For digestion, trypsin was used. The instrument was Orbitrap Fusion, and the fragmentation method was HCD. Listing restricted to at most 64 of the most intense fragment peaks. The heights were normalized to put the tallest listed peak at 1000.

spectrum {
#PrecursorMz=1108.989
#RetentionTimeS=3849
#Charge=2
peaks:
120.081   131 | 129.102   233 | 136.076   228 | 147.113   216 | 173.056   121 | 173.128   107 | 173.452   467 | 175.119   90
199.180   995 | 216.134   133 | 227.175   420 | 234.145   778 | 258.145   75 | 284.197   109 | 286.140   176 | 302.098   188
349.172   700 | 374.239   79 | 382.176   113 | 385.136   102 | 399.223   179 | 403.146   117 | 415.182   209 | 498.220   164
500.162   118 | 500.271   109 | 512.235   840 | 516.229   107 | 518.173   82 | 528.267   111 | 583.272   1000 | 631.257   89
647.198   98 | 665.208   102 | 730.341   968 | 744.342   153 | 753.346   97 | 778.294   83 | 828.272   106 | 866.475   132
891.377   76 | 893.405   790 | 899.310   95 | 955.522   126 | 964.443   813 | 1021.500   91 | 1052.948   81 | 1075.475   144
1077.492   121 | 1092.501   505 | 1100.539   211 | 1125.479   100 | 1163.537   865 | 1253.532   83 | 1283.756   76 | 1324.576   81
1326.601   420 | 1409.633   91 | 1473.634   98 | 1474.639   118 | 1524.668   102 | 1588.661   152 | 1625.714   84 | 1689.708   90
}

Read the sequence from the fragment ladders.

The precursor at m/z 1108.989 with charge 2+ has a neutral mass of 2215.963 Da.

The y-ion series, read from the C-terminus, with a start of 19.018 (water plus a proton):
y1 147.113: +128.095 = K
y2 234.145: +87.032 = S
y3 349.172: +115.027 = D
y4 512.235: +163.063 = Y
y5 583.272: +71.037 = A
y6 730.341: +147.069 = F
y7 893.405: +163.064 = Y
y8 964.443: +71.038 = A
y9 1092.501: +128.058 = Q
y10 1163.537: +71.036 = A
y11 1326.601: +163.064 = Y
y12 1473.634: +147.033 = M(+15.99)
y13 1588.661: +115.027 = D
y14 1689.708: +101.047 = T
What remains between the final y ion and the whole peptide (MH+)? 527.26 = an unread stretch

Stepping through the b ions from the N-terminus, beginning from a proton (1.007):
b2 227.175: +226.168 = a gap consistent with L/I + L/I
b3 284.197: +57.022 = G
b4 399.223: +115.026 = D
b5 528.267: +129.044 = E
b7 744.342: +216.075 = a gap consistent with D + T, or E + S
b8 891.377: +147.035 = M(+15.99)
b10 1125.479: +234.102 = a gap consistent with A + Y, or F + S, or H + P
b11 1253.532: +128.053 = Q
b12 1324.576: +71.044 = A

So far the sequence reads {226.168}GDETDM[Oxidation]YAQAYFAYDSK, with masses in place of the unread parts.

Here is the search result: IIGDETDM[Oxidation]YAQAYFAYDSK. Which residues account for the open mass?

226.168: II, 226.168 by calculation
Peptide mass: 2215.962 Da (calculated).

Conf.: secure
Ion assignments:
583.272: y5
199.180: a2
730.341: y6
1163.537: y10
512.235: y4
964.443: y8
893.405: y7
234.145: y2
349.172: y3
1092.501: y9
227.175: b2
1326.601: y11
129.102: y1-H2O
136.076: imm Y
147.113: y1
415.182: IGDE internal
302.098: GDE internal
399.223: b4
286.140: IGD internal
744.342: b7
1588.661: y13
1075.475: y9-NH3
216.134: y2-H2O
120.081: imm F
173.056: GD internal
1474.639: y12+i
403.146: GDET internal
382.176: AYF internal
528.267: b5
500.271: a5
284.197: b3
1524.668: y13-CH4SO
1125.479: b10
1473.634: y12
1409.633: y12-CH4SO
1689.708: y14
1625.714: y14-CH4SO
1253.532: b11
1324.576: b12
891.377: b8